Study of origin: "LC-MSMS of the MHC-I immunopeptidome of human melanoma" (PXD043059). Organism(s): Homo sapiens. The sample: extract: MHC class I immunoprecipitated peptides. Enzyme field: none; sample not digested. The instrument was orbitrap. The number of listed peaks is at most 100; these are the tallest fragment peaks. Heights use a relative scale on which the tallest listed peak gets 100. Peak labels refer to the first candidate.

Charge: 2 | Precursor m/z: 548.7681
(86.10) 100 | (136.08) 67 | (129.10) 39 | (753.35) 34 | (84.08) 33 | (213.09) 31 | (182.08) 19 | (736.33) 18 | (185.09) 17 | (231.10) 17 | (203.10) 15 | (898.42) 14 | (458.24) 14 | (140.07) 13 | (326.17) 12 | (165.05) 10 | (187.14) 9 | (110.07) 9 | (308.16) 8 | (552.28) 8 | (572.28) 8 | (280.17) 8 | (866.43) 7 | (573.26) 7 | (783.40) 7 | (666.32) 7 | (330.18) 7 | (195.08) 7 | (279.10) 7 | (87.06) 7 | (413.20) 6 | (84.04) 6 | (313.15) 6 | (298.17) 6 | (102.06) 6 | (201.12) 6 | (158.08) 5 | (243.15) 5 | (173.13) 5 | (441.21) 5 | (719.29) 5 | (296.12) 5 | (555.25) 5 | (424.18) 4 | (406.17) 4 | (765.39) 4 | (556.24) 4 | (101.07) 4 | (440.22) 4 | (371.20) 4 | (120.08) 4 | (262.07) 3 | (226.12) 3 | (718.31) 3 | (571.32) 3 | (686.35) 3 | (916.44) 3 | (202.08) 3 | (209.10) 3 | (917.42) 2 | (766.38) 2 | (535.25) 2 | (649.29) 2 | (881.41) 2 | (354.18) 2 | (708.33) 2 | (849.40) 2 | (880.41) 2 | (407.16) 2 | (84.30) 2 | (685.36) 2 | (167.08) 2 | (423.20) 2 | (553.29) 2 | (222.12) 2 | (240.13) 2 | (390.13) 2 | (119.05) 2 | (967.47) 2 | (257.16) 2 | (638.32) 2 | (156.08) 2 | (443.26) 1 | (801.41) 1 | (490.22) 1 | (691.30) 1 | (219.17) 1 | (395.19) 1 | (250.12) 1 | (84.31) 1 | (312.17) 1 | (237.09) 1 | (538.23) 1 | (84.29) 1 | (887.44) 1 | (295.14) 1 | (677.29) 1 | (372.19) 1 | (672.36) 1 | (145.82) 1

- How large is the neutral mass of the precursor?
  1095.522 Da, found by subtracting 1.00728 from the m/z and multiplying the difference by 2.

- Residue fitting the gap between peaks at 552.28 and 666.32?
  Delta = 114.04; match: asparagine (N) (residue mass 114.04).

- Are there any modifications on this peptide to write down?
  The answer is no.

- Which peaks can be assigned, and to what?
  182.08 is y1 +Y, 296.12 is y2 +N, 424.18 is y3 +Q, 552.28 is y4 +K, 666.32 is y5 +N, 753.35 is y6 +S, 866.43 is y7 +I, 231.10 is b2 +ET, 801.41 is b7, 458.24 is b8 2+ +N, 279.10 is y2-NH3, 406.17 is y3-H2O, 407.16 is y3-NH3, 535.25 is y4-NH3, 649.29 is y5-NH3, 736.33 is y6-NH3, 849.40 is y7-NH3, 213.09 is b2-H2O, 326.17 is b3-H2O, 413.20 is b4-H2O, 783.40 is b7-H2O, 898.42 is b8-NH3, 102.06 is a1, 203.10 is a2, 173.13 is internal-IS-CO, 201.12 is internal-IS, 202.08 is internal-SN, 243.15 is internal-NK, 257.16 is internal-KQ, 312.17 is internal-SNK-H2O, 330.18 is internal-SNK, 371.20 is internal-NKQ, 443.26 is internal-ISNK, 84.08 is imm K-NH3, 86.10 is imm L/I, 87.06 is imm N, 101.07 is imm Q, 136.08 is imm Y

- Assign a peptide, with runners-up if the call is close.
  ETISNKQNY
Assignment confidence: 99%

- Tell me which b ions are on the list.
  b2, b7 and b8.

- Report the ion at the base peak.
  m/z 86.10 is labelled imm L/I, which refers to the immonium ion of leucine or isoleucine.

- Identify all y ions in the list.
  y1, y2, y3, y4, y5, y6 and y7.